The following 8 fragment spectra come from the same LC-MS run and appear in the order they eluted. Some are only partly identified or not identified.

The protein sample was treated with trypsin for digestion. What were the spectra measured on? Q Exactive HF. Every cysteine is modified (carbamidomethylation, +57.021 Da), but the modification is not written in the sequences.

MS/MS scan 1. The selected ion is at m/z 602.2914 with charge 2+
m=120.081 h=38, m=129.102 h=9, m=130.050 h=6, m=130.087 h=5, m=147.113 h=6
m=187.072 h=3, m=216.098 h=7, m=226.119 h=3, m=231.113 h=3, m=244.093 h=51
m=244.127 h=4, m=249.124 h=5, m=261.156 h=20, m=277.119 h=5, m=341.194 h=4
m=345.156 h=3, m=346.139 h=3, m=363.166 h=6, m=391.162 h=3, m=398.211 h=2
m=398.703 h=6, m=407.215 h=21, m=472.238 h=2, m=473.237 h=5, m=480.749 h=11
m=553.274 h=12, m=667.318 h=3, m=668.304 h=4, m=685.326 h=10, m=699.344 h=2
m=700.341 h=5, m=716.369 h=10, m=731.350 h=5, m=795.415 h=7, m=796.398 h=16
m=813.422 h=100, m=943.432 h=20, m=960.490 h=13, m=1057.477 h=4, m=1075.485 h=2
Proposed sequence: GGEFPSRPDNK
Estimated confidence: confident
Elemental formula: C51H78N16O18
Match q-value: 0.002
Cleavage: one end was not made by the enzyme
Fragment annotation:
- 120.081: imm. F
- 129.102: y1-H2O
- 130.087: y1-NH3
- 147.113: y1
- 187.072: internal GE
- 216.098: a3
- 244.093: b3
- 244.127: y2-NH3
- 249.124: internal EF-CO
- 261.156: y2
- 277.119: internal EF
- 341.194: internal PSR
- 363.166: a4
- 391.162: b4
- 398.211: y7-H2O^2
- 398.703: y7-NH3^2
- 407.215: y7^2
- 472.238: y8-NH3^2
- 473.237: y4
- 480.749: y8^2
- 553.274: internal PSRPD
- 667.318: internal PSRPDN
- 699.344: y6-NH3
- 716.369: y6
- 731.350: b7
- 795.415: y7-H2O
- 796.398: y7-NH3
- 813.422: y7
- 943.432: b9
- 960.490: y8
- 1057.477: b10

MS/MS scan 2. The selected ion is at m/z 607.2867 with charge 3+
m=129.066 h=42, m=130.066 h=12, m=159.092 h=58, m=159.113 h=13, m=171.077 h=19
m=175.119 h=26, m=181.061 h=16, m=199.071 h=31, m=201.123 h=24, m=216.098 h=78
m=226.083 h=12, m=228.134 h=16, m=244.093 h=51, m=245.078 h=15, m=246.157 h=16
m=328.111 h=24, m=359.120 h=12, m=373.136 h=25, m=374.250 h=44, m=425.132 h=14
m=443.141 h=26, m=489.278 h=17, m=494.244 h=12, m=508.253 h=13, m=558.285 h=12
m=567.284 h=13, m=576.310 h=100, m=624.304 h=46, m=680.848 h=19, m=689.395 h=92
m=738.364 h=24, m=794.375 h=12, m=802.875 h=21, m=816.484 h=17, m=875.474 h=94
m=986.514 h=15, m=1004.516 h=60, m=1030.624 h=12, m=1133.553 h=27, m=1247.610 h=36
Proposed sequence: not identified

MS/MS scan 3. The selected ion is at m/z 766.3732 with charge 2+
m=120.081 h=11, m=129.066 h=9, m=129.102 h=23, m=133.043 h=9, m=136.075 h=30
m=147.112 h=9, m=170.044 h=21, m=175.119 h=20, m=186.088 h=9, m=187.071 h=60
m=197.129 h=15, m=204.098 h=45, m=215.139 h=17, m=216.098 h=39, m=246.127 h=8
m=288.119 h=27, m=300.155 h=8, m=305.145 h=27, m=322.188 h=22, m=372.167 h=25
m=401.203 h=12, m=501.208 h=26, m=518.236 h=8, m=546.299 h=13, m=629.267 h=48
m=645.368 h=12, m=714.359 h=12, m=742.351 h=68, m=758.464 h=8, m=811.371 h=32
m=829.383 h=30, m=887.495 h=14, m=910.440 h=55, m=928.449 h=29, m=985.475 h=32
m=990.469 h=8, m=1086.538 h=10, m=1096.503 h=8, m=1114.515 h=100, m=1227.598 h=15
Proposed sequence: AYHEQISVGEITNA
Estimated confidence: confident
Elemental formula: C66H102N18O24
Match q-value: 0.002
Cleavage: one end was not made by the enzyme
Fragment annotation:
- 136.075: imm. Y
- 186.088: y2-H2O
- 187.071: y2-NH3
- 197.129: internal IT-H2O
- 204.098: y2
- 215.139: internal IT
- 216.098: internal TN
- 288.119: y3-NH3
- 300.155: internal GEI
- 305.145: y3
- 372.167: b3
- 401.203: y4-NH3
- 501.208: b4
- 629.267: b5
- 714.359: a6
- 742.351: b6
- 811.371: b7-H2O
- 829.383: b7
- 910.440: b8-H2O
- 928.449: b8
- 985.475: b9
- 1096.503: b10-H2O
- 1114.515: b10
- 1227.598: b11

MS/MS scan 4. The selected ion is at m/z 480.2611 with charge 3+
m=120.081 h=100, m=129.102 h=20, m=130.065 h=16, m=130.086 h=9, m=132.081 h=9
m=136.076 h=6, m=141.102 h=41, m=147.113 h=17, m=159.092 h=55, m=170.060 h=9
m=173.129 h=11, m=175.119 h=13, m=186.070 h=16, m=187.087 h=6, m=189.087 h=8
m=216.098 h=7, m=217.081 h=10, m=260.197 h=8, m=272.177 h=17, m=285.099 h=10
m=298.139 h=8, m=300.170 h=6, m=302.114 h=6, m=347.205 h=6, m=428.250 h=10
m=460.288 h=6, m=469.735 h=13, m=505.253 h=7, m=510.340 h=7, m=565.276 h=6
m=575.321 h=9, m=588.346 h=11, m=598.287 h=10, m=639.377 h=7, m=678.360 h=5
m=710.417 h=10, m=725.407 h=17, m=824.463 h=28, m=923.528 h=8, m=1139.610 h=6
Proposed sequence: IWDTVNAE(me)HVLK
Estimated confidence: tentative
Fragment annotation:
- 129.102: y1-H2O
- 130.086: y1-NH3
- 147.113: y1
- 159.092: imm. W
- 260.197: y2
- 272.177: a2
- 300.170: b2
- 347.205: y6-NH3^2
- 639.377: y5
- 710.417: y6
- 824.463: y7
- 923.528: y8
- 1139.610: y10

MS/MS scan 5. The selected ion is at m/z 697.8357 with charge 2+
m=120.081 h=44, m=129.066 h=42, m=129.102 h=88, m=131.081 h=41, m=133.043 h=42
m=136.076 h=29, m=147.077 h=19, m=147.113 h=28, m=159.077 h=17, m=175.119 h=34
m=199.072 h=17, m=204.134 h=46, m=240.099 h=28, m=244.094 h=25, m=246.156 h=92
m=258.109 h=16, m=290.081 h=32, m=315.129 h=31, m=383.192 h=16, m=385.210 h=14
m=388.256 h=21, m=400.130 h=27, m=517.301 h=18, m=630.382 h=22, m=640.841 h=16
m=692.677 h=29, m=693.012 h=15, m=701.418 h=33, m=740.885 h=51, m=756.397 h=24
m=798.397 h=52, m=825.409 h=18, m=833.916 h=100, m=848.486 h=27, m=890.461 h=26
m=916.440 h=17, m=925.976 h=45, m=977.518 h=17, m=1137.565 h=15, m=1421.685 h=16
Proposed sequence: EQCEFAVE(me)AIGK
Estimated confidence: tentative
Fragment annotation:
- 120.081: imm. F
- 129.102: y1-H2O
- 133.043: imm. C(cam)
- 147.113: y1
- 204.134: y2
- 240.099: b2-H2O
- 258.109: b2
- 385.210: internal AVE(me)A
- 388.256: y4
- 400.130: b3-H2O
- 630.382: y6
- 701.418: y7
- 848.486: y8
- 1137.565: y10

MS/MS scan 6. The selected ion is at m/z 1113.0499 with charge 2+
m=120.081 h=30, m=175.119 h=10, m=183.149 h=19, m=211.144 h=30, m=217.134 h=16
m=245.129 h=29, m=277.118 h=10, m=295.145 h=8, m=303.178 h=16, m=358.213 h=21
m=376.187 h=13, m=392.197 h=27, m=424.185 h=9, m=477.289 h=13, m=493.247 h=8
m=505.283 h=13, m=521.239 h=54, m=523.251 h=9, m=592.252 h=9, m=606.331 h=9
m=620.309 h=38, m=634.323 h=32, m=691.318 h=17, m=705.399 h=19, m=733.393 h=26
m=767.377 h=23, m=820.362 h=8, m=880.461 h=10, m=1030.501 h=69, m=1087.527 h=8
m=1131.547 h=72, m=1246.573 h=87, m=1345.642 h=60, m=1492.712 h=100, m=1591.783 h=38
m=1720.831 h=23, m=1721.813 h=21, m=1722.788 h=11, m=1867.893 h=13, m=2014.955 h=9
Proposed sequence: LPFFEVFVDTPLEVCEQR
Estimated confidence: confident
Elemental formula: C103H153N23O30S
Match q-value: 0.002
Cleavage: one end was not made by the enzyme
Fragment annotation:
- 120.081: imm. F
- 175.119: y1
- 183.149: a2
- 211.144: b2
- 217.134: internal PF-CO
- 245.129: internal PF
- 277.118: internal FE
- 295.145: internal FF
- 303.178: y2
- 358.213: b3
- 376.187: internal FEV
- 392.197: internal PFF
- 424.185: internal FFE
- 477.289: a4
- 505.283: b4
- 521.239: internal PFFE
- 592.252: y4
- 606.331: a5
- 620.309: internal PFFEV
- 634.323: b5
- 691.318: y5
- 705.399: a6
- 733.393: b6
- 767.377: internal PFFEVF
- 820.362: y6
- 880.461: b7
- 1030.501: y8
- 1131.547: y9
- 1246.573: y10
- 1345.642: y11
- 1492.712: y12
- 1591.783: y13
- 1720.831: y14
- 1867.893: y15
- 2014.955: y16

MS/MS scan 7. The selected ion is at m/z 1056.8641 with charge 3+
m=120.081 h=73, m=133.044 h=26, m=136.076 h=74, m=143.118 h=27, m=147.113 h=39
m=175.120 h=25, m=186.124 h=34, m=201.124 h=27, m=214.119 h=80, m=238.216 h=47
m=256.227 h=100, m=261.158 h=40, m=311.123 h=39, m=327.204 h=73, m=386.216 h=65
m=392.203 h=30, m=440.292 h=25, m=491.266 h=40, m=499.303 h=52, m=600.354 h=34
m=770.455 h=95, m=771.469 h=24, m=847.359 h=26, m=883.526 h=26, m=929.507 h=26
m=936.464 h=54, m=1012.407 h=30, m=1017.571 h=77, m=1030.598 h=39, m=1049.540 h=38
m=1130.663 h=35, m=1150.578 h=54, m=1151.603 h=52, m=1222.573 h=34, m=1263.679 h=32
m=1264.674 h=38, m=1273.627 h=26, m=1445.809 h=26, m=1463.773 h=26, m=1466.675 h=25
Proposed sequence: NVCEEAIMDFDGLVAVQSGLGTAALIVMNK at M+3
Estimated confidence: tentative
Fragment annotation:
- 120.081: imm. F
- 133.044: imm. C(cam)
- 147.113: y1
- 186.124: a2
- 214.119: b2
- 261.158: y2
- 392.203: y3
- 491.266: y4
- 1017.571: y10
- 1130.663: y11

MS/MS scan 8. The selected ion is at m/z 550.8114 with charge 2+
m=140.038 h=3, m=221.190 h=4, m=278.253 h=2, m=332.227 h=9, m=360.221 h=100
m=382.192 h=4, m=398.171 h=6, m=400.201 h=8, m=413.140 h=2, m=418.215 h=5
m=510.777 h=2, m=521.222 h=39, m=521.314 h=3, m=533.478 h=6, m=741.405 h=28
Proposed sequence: unidentified